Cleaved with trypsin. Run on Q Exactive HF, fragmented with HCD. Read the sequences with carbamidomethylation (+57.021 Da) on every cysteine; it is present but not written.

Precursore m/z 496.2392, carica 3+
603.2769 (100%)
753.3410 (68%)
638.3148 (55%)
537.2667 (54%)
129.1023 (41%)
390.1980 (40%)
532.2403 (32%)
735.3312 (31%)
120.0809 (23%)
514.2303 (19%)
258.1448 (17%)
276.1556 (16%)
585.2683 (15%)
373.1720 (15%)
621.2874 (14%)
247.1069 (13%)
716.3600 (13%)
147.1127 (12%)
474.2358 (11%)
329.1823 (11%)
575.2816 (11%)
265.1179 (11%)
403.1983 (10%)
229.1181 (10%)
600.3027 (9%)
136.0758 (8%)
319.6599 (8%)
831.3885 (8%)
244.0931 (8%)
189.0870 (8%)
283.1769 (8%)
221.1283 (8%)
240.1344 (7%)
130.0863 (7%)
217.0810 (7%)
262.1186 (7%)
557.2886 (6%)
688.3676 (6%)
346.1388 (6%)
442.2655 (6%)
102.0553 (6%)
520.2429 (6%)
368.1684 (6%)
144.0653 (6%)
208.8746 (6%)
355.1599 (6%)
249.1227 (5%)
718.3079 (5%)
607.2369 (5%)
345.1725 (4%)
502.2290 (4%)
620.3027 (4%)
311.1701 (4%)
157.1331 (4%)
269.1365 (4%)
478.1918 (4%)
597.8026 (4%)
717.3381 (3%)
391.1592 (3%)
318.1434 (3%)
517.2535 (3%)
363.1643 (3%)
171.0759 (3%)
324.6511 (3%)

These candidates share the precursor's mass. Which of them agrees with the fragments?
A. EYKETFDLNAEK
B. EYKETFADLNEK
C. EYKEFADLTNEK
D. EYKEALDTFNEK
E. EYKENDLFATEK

D. Match counts for b and y ions: 4 for A, 5 for B, 4 for C, 10 for D and 4 for E.

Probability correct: 99%
Annotated peaks:
* 147.1127 = y1
* 276.1556 = y2
* 390.1980 = y3
* 537.2667 = y4
* 269.1365 = y4(2+)
* 638.3148 = y5
* 319.6599 = y5(2+)
* 753.3410 = y6
* 597.8026 = y10(2+)
* 621.2874 = b5
* 129.1023 = y1-H2O
* 130.0863 = y1-NH3
* 258.1448 = y2-H2O
* 373.1720 = y3-NH3
* 520.2429 = y4-NH3
* 620.3027 = y5-H2O
* 735.3312 = y6-H2O
* 368.1684 = y6-H2O(2+)
* 403.1983 = b3-H2O
* 532.2403 = b4-H2O
* 603.2769 = b5-H2O
* 716.3600 = b6-H2O
* 717.3381 = b6-NH3
* 831.3885 = b7-H2O
* 102.0553 = a1
* 265.1179 = a2
* 189.0870 = int DT-CO
* 217.0810 = int DT
* 221.1283 = int TF-CO
* 229.1181 = int LD
* 244.0931 = int NE
* 249.1227 = int TF
* 262.1186 = int FN
* 311.1701 = int KEA-H2O
* 329.1823 = int KEA
* 363.1643 = int TFN
* 391.1592 = int FNE
* 442.2655 = int KEAL
* 478.1918 = int DTFN
* 120.0809 = immonium F
* 136.0758 = immonium Y